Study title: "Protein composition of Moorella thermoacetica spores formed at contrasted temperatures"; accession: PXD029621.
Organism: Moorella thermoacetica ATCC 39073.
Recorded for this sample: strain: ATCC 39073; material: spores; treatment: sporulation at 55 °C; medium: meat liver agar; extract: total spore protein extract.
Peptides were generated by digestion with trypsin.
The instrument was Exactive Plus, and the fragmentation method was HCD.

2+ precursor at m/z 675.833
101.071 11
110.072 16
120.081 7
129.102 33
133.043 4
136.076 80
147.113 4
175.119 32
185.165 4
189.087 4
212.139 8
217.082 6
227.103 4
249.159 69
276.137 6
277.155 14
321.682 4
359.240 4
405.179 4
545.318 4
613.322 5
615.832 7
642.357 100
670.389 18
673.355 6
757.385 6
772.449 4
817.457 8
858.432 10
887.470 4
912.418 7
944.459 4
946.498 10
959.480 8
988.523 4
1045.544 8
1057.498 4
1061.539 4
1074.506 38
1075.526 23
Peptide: YLN[Deamidated]TTDPGELAR (confidence 0.99)
Chemical formula: C58H91N15O22; Explained intensity: 63%; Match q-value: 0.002; Precursor neutral mass: 1349.651 Da; Order not shown by the fragments: Y1-L2, P7-E9, L10-A11
Peak labels: 175.119 -> y1; 359.240 -> y3; 642.357 -> y6; 321.682 -> y6++; 757.385 -> y7; 858.432 -> y8; 959.480 -> y9; 1074.506 -> y10; 277.155 -> b2; 249.159 -> a2; 189.087 -> internal N[Deamidated]T-CO; 217.082 -> internal N[Deamidated]T; 136.076 -> immonium Y